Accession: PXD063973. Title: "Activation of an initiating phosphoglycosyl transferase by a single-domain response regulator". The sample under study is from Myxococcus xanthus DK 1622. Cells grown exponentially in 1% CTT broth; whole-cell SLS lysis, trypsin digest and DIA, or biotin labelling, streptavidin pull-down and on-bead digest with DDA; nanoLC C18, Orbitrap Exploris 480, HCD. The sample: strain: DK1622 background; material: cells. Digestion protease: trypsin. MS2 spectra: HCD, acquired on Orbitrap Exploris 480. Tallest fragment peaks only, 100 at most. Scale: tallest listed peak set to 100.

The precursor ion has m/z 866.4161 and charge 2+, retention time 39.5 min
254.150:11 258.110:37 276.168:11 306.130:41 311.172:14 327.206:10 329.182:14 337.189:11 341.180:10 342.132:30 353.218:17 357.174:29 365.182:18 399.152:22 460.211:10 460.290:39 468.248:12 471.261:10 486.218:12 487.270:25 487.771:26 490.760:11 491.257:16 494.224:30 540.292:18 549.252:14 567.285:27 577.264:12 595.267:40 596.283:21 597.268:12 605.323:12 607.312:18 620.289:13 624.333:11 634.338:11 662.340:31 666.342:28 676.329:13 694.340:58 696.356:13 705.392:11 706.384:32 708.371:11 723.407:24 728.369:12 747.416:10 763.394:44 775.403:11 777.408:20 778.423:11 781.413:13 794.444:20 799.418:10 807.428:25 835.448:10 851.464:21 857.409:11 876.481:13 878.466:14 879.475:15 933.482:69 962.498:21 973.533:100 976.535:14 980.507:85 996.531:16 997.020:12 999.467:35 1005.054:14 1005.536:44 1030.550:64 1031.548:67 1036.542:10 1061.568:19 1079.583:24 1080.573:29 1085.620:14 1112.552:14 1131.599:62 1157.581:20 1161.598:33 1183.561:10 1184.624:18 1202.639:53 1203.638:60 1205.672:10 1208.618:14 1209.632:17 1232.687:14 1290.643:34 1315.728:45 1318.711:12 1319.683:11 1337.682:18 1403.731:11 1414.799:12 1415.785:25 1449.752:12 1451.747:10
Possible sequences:
- AAALAEDLEDIASGVTDA (0.90)
Modifications: none
Chemical formula: C72H118N18O31
Matched intensity: 6%
Bonds covered: 5 of 17
Source protein: Uncharacterized protein (MXAN_4055, Q1D540)
Protein positions: 201-218
Taxon: Myxococcus xanthus
Measured neutral mass: 1730.818 Da
Peak identities: {"306.130": "y3", "327.206": "b4", "549.252": "y6", "620.289": "y7", "857.409": "prec-H2O 2+", "999.467": "b10", "1112.552": "b11"}
Probable co-eluting peptide: QPGVELVAGEVEQLPEDGPVVIATGPLTSDALTR [z=4] - y2 276.168, y4 460.290, b6 624.333, b7 723.407, y7 763.394, b8 794.444, b9 851.464, y8 876.481, y9 973.533, b10 980.507, y10 1030.550, y11 1131.599, y12 1202.639, b12 1208.618, y13 1315.728, y14 1414.799, b14 1449.752